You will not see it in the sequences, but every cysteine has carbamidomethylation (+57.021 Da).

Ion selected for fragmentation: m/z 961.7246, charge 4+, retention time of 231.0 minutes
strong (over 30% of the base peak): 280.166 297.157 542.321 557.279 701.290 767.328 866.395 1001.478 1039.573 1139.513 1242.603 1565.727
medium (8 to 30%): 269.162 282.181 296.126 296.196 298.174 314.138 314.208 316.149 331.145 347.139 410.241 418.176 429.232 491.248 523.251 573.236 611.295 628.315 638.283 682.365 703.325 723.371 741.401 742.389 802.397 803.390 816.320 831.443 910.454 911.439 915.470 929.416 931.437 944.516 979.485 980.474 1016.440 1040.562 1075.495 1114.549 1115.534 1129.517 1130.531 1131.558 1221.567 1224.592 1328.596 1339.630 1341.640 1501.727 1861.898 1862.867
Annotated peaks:
| m/z | ion |
|---|---|
| 491.248 | y5 |
| 638.283 | y6 +M(+15.99) |
| 767.328 | y7 +E |
| 866.395 | y8 +V |
| 979.485 | y9 +I |
| 1139.513 | y10 +C |
| 1565.727 | y14 |
| 931.437 | y17 2+ +PAQ |
| 314.208 | b3 +IIS |
| 542.321 | b5 +LD |
| 1114.549 | b10 |
| 1242.603 | b11 +Q |
| 703.325 | y7-CH4SO |
| 802.397 | y8-CH4SO |
| 1501.727 | y14-CH4SO |
| 296.196 | b3-H2O |
| 1224.592 | b11-H2O |
| 282.181 | internal-ALP |
| 296.126 | internal-PES-H2O |
| 297.157 | internal-PAQ |
| 314.138 | internal-PES |
| 316.149 | internal-SLD |
| 331.145 | internal-MQA |
| 347.139 | internal-SMQ |
| 410.241 | internal-QALP |
| 418.176 | internal-SMQA |
| 523.251 | internal-PAQPE |
| 557.279 | internal-PLSMQ |
| 573.236 | internal-PSDCL |
| 628.315 | internal-PLSMQA |
| 701.290 | internal-PSDCLQ |
Best candidate: IISLDPSDCLQPLSMQALPAQPESLCIVEM(+15.99)GGTEK - good, 90%
Mods: oxidation on M30 | Elemental formula: C163H271N41O57S4 | Calculated monoisotopic mass: 3842.8450 Da | Explained intensity: 61% | Neutral mass: 3842.869 Da

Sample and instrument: Source species: Homo sapiens. The sample: material: cell line; strain: CAOV3. Protease: trypsin. Fragmentation was carried out by HCD.